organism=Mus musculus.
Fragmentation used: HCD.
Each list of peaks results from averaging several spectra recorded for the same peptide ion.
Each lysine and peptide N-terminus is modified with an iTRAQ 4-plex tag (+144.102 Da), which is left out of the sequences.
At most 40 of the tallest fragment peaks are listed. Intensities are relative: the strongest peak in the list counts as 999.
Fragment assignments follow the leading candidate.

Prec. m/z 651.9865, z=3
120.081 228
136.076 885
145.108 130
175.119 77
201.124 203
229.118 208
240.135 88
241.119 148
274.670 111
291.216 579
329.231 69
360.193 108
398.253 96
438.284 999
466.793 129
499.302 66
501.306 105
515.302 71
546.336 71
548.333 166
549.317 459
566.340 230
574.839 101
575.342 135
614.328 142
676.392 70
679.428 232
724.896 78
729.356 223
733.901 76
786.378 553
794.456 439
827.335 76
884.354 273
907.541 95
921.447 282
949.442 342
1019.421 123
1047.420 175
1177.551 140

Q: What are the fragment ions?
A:
imm F 120.081
imm Y 136.076
tag ion 145.108
int ID-CO 201.124
int ID 229.118
y_1+ 291.216
b_2+ 329.231
b_3-H3PO4+ 398.253
y_2+ 438.284
b_4-H3PO4+ 499.302
y_3-H2O+ 548.333
y_3-NH3+ 549.317
y_3+ 566.340
b_5-H3PO4+ 614.328
y_4+ 679.428
b_6-H3PO4+ 729.356
b_7-H3PO4+ 786.378
y_5+ 794.456
b_6+ 827.335
b_7+ 884.354
y_6+ 907.541
b_8-H3PO4+ 949.442
a_8+ 1019.421
b_8+ 1047.420
b_10-H3PO4+ 1177.551

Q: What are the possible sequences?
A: LAS[+79.9663]TDDGYIDLQFK (85%); or LAST[+79.9663]DDGYIDLQFK (15%)

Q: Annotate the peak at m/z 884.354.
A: m/z 884.354 represents b_7+, namely the first 7 residues (LASTDDG), charge 1+.

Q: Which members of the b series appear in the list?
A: b2, b6, b7 and b8.

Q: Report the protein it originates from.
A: Transmembrane protein 230 (Tmem230, Q8CIB6), residues 22 to 35.